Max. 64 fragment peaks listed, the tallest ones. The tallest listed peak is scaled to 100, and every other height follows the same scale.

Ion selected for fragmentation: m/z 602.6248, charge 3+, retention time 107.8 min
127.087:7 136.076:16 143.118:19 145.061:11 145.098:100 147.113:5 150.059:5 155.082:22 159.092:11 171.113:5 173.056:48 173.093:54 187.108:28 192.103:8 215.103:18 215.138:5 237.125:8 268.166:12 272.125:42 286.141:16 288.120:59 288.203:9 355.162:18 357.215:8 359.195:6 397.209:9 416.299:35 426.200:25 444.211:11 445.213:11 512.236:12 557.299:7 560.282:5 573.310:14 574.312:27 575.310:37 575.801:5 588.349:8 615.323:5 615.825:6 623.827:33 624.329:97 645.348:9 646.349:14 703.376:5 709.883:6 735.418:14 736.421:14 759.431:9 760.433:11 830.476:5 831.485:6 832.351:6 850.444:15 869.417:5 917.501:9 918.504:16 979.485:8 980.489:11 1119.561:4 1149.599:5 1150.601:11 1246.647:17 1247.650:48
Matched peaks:
136.076 Y immonium
159.092 W immonium
237.125 a2
703.376 y6
850.444 y7
Proposed sequence: YTASFAEWFAEEAKR
Confidence: 60%
Not ruled out: none in contention

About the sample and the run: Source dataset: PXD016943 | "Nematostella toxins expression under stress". Derived from Nematostella vectensis. The sample: material: whole polyps (3 females pooled); strain: North Carolina population; treatment: control (20 °C, normal conditions). The digest was prepared with trypsin. Setup: Q Exactive, HCD.